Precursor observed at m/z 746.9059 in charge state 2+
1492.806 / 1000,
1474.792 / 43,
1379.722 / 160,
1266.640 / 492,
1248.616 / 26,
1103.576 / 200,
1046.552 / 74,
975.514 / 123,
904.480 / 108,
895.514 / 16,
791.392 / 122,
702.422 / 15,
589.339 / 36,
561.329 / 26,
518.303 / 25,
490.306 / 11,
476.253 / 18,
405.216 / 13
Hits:
#1 ILYGAALTEEEKR	0.99
Modified residues: none
Elemental formula: C66H109N17O22
Calculated mass: 1491.7933 Da
What each peak is:
  791.39 y6
  904.48 y7
  975.51 y8
  1046.55 y9
  1103.58 y10
  1266.64 y11
  1379.72 y12
  518.30 b5
  589.34 b6
  702.42 b7
  1248.62 y11-H2O
  490.31 a5
  1492.81 parent
  405.22 internal LYGA

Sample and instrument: Origin (species): Phytophthora nicotianae. Recorded for this sample: material: zoospore flagella membrane fraction; time: zoospore stage; medium: V8 liquid medium, then 2% water agar for 7 days, zoospores released in water; extract: membrane-enriched (Mem-PER), SDS-PAGE gel band in-gel tryptic digest. The protease used was trypsin. Instrument: timsTOF Pro.